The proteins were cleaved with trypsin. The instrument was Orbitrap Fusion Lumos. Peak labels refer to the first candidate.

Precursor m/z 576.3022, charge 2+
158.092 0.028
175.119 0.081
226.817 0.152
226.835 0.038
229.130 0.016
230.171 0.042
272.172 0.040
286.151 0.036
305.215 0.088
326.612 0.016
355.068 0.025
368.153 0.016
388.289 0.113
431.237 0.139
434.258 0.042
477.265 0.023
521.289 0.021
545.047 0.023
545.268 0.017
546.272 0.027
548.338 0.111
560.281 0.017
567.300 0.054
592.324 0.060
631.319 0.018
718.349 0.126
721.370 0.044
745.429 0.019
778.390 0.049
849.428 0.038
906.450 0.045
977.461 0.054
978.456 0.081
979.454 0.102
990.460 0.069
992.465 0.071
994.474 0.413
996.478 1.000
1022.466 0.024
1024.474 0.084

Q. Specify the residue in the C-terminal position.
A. Arginine, R.

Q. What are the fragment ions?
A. y1 +R = 175.12, y5 = 431.24, y6 +Q(+0.98) = 560.28, y7 +A = 631.32, y8 +S = 718.35, b1 +(+304.21)-E = 434.26, b2 +S = 521.29, b3 +A = 592.32, b4 +Q(+0.98) = 721.37, b5 +G = 778.39, b6 +A = 849.43, b7 +G = 906.45, y1-NH3 = 158.09, y2-NH3 = 229.13, y3-NH3 = 286.15, p-H2O 2+ = 567.30, intact tag = 305.22

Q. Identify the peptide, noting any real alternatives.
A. (+304.21)-ESAQ(+0.98)GAGAR, probability 99%

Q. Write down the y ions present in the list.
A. y1, y5, y6, y7 and y8.